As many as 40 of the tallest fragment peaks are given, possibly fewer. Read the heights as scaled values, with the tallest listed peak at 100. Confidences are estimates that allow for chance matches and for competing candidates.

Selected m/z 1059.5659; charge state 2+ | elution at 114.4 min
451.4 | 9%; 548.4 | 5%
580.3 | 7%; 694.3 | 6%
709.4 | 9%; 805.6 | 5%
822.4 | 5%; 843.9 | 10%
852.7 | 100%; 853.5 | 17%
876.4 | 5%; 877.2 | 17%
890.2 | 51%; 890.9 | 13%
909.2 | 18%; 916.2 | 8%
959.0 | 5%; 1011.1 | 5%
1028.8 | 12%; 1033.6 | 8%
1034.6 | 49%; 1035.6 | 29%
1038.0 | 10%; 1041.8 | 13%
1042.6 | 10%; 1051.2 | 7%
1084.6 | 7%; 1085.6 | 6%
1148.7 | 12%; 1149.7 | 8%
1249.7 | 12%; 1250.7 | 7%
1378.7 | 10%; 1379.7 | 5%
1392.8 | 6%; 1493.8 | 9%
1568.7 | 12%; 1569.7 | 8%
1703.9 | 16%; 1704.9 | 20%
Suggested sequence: TSLLPIDETNPDLEEK(tmtpro) (prob. 99%)
Monoisotopic mass: 2117.1064 Da | Share of listed intensity explained: 61% | Cleavages seen: 11 of 15 | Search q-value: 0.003 | Protein match: Activating transcription factor 7-interacting protein 1 (ATF7IP, Q6VMQ6) | Protein positions: 455-470 | Measured neutral mass: 2117.117 Da | Residues whose order the peaks leave open: T1-L3, P5-I6, P11-D12
Fragment annotation: {"y1": 451.4, "y2": 580.3, "y3": 709.4, "y4": 822.4, "y6": 1034.6, "y7": 1148.7, "y8": 1249.7, "y9": 1378.7, "y10": 1493.8, "y12": 1703.9, "y12(2+)": 852.7, "y13(2+)": 909.2, "b10": 1084.6, "y4-NH3": 805.6, "b13-NH3": 1392.8, "y6 isotope": 1035.6, "b10 isotope": 1085.6, "y7 isotope": 1149.7, "y8 isotope": 1250.7, "y9 isotope": 1379.7, "y12 isotope": 1704.9}

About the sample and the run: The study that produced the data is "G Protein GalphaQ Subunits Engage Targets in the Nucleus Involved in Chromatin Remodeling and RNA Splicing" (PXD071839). The specimen is from Homo sapiens. Recorded for this sample: strain: HEK293A; material: cells; extract: streptavidin pulldown of biotinylated proteins; multiplexed conditions: Galphaq(Q209L)-TurboID, Galphaq(wild type)-TurboID, TurboID-CaaX control. Digestion enzyme: trypsin. Measured on Orbitrap Fusion (CID). Fragments were measured at unit resolution, so match them within 0.5 m/z.